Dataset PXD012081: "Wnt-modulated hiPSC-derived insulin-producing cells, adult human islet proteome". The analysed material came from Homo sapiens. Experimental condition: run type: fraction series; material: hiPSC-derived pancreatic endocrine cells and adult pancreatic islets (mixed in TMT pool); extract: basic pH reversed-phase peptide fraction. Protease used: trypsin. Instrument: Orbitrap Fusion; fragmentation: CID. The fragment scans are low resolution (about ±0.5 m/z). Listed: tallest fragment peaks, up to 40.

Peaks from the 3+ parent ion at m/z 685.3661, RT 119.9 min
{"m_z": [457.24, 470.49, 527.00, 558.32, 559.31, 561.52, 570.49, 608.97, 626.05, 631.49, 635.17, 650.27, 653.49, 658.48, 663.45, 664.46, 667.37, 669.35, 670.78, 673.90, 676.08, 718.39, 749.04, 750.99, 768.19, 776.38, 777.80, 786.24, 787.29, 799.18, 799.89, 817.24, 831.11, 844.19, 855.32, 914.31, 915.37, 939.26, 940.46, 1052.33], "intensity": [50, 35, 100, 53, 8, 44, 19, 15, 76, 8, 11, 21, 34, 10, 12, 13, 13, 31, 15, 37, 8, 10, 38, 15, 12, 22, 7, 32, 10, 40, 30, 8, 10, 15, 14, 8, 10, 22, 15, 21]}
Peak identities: 457.24: y_4, 558.32: y_5 or y_10(2+), 570.49: b_8(2+), 635.17: b_9(2+) or a_4, 663.45: b_4, 749.04: b_11(2+), 776.38: b_5, 786.24: y_7, 787.29: y_7 13C, 799.18: b_12(2+), 915.37: y_8, 939.26: b_6, 1052.33: b_7
Ranking:
1) (+229.16)-FQGTLYLSEVETPNAR (prob. 0.99)
Molecular formula: C89[13C]4H145N22[15N]O29
Mass error: +4.0 ppm
Matched intensity: 36%
Backbone bonds with an ion: 8 of 15
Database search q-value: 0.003
Precursor neutral mass: 2053.076 Da
Order not fixed by the main ion series: F1-T4, V10-E11, P13-R16